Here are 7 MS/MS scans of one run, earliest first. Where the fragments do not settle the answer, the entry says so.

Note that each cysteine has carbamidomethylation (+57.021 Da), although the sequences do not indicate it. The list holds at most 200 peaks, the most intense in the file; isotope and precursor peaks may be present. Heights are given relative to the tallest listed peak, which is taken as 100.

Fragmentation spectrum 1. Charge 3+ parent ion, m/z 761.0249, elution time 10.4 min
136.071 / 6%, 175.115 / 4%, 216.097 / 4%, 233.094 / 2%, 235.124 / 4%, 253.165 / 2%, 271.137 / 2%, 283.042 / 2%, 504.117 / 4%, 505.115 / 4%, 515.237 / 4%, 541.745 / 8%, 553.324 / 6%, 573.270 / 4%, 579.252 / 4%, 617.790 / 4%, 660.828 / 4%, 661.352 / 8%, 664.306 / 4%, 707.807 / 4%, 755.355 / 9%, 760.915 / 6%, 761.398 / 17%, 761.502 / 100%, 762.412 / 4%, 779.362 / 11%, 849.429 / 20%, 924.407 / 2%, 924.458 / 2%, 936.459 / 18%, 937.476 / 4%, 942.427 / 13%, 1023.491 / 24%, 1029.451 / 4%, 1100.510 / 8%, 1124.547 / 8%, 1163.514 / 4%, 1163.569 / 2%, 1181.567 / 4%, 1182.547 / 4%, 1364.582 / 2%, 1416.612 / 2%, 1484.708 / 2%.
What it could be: {"HPDQTSLYSAGTSSSTPTAASSK": "90%"}
Modified residues: none
Elemental formula: C94H149N27O39
Error: +1.0 ppm
Peak annotations:
mz,ion
1023.49,y11
849.43,y9
936.46,y10
942.43,b8
779.36,b7
755.36,p-NH3³⁺
541.75,b10-H2O²⁺
661.35,y7
1100.51,b10
1124.55,y12
216.10,internal-SAG
515.24,b9²⁺
579.25,b5
617.79,y14-H2O²⁺
664.31,b13-H2O²⁺
707.81,b14-H2O²⁺
1029.45,b9
1181.57,y13
924.41,b8-H2O
1163.57,y13-H2O
1484.71,y16-H2O

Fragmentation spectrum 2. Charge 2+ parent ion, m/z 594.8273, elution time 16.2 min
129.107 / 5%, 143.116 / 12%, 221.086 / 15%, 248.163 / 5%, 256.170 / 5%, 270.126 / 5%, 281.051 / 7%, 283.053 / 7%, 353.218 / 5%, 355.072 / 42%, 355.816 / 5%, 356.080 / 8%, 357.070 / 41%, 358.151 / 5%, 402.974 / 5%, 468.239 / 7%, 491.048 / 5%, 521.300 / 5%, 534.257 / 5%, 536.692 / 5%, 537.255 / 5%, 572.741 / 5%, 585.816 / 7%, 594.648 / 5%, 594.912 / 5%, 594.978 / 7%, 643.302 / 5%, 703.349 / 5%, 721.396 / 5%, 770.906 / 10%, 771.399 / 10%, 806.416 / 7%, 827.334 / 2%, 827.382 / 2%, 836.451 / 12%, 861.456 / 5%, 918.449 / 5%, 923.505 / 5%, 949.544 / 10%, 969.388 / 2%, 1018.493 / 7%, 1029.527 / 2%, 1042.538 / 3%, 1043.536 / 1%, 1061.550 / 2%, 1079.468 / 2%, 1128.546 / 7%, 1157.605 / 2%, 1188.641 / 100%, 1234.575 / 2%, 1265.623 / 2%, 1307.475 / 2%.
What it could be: {"[Gln->pyro-Glu]-QKLDSLSSVTK": "90%"}
Modified residues: cyclisation to pyroglutamate on the N-terminus
Elemental formula: C51H89N13O19
Error: +0.2 ppm
Peak annotations:
mz,ion
1188.64,p
836.45,y8
468.24,b4
585.82,p-H2O²⁺
721.40,y7
248.16,y2
353.22,b3
521.30,y5
1042.54,b10
1043.54,b10+i

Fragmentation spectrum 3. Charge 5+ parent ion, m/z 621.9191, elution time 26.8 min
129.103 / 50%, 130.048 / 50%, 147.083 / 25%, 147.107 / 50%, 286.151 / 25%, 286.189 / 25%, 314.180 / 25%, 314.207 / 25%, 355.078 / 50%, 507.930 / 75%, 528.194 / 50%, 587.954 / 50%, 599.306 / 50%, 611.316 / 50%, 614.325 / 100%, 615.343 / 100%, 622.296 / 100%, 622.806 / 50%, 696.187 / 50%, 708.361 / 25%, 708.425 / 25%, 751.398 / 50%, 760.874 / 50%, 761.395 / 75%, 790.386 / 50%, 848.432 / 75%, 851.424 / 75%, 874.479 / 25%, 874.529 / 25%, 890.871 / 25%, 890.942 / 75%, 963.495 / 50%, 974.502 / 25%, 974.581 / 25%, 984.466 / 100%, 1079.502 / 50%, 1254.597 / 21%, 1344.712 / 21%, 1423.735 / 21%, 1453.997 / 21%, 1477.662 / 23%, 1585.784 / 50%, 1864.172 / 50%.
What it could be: {"INDSDLANASIIVTTGPGIQYNPHPNIDR": "60%", "other": "40%"}
Peak annotations:
mz,ion
614.33,y5
848.43,y7
528.19,b5-NH3
751.40,y6
760.87,y13²⁺
1585.78,b16
314.21,internal-SII
1423.74,y12

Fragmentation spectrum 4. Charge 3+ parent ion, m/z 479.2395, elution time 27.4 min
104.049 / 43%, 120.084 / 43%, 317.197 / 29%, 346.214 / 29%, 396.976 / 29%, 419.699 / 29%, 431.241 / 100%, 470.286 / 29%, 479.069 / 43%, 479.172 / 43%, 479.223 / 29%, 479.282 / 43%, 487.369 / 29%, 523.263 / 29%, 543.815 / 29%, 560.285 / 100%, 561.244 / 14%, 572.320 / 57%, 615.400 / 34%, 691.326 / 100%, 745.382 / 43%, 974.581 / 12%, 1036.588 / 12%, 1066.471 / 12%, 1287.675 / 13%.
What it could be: {"GAIQDIFMENAAR": "90%"}
Modified residues: none
Elemental formula: C61H98N18O20S
Error: +2.9 ppm
Peak annotations:
mz,ion
431.24,y4
560.29,y5
691.33,y6
120.08,Imm-F
317.20,y3
419.70,y7²⁺

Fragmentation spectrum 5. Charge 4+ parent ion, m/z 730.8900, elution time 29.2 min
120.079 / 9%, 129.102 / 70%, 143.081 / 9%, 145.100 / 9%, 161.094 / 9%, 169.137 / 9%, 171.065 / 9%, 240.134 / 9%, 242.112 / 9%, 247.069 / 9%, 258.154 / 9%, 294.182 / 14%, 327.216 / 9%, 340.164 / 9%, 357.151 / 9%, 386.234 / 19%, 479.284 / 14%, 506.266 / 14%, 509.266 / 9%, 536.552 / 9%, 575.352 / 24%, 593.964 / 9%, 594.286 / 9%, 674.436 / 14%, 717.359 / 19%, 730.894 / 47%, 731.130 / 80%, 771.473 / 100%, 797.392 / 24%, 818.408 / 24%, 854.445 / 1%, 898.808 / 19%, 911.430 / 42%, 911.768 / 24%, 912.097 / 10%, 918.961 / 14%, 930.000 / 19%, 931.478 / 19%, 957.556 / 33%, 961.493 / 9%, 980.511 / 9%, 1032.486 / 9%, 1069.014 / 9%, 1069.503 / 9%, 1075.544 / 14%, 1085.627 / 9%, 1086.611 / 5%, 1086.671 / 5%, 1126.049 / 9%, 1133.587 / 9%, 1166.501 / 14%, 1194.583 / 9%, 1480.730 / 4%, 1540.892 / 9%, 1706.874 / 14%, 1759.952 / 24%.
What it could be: {"KVFAYTNHTVMTEALEKWPVTVLSR": "90%"}
Modified residues: none
Elemental formula: C134H210N34O37S
Error: -0.3 ppm
Peak annotations:
mz,ion
771.47,y7
730.89,p⁴⁺
957.56,y8
575.35,y5
797.39,b14²⁺
1759.95,y15
386.23,y7²⁺
717.36,b18³⁺
930.00,y16²⁺
931.48,y24³⁺
479.28,y8²⁺
1075.54,b18²⁺
1706.87,b15
120.08,Imm-F
961.49,b8
1085.63,y9

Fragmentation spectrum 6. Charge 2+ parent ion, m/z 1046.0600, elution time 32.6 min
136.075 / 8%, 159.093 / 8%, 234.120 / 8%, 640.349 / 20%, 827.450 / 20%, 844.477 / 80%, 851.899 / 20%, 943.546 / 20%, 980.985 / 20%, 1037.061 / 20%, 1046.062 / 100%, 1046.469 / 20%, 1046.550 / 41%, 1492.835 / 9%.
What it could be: {"IDIEKVESSFVPFSPQLR": "60%", "other": "40%"}
Peak annotations:
mz,ion
1046.06,p²⁺
844.48,y7
827.45,b7
943.55,y8
980.99,y17-NH3²⁺
1037.06,p-H2O²⁺

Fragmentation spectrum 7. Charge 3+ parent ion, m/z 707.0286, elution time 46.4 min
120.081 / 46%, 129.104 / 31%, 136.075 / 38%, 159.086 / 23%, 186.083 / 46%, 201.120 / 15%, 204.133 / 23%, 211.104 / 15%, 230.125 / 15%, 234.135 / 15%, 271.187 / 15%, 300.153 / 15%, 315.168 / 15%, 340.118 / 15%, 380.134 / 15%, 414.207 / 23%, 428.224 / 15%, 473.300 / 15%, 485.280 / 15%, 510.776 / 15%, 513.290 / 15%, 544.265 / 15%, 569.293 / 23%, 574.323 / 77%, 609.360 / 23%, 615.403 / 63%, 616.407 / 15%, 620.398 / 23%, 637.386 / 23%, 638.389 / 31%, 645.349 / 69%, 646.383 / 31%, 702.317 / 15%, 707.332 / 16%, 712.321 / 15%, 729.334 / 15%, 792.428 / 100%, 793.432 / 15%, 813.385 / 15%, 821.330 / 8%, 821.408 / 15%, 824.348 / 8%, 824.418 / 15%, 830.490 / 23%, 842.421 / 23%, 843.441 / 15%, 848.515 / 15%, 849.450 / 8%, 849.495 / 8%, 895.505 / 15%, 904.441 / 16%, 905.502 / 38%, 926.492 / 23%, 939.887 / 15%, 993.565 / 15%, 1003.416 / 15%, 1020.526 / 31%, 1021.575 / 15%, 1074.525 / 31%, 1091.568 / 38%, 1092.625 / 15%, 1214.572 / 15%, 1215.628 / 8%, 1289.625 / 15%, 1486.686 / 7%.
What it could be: {"ANVEVESIWADIFAGALEGK": "90%"}
Modified residues: none
Elemental formula: C96H147N23O31
Error: +0.3 ppm
Peak annotations:
mz,ion
792.43,y8
574.32,y6
645.35,y7
120.08,Imm-F
186.08,b2
905.50,y9
1091.57,y11
1020.53,y10
1074.53,y11-NH3
204.13,y2
842.42,b8
300.15,internal-ADI
315.17,y3-H2O
510.78,y10²⁺
712.32,b7-NH3
729.33,b7
793.43,y8+i
824.42,b8-H2O
1214.57,b11

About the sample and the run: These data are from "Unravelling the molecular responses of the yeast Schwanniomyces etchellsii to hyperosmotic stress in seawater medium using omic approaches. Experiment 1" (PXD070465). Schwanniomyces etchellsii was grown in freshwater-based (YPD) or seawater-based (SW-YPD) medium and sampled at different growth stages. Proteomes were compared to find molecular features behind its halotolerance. The sample: organism: Schwanniomyces etchellsii; strain: CECT 11406; material: yeast cells. Digest: trypsin. Recorded on TripleTOF 6600+.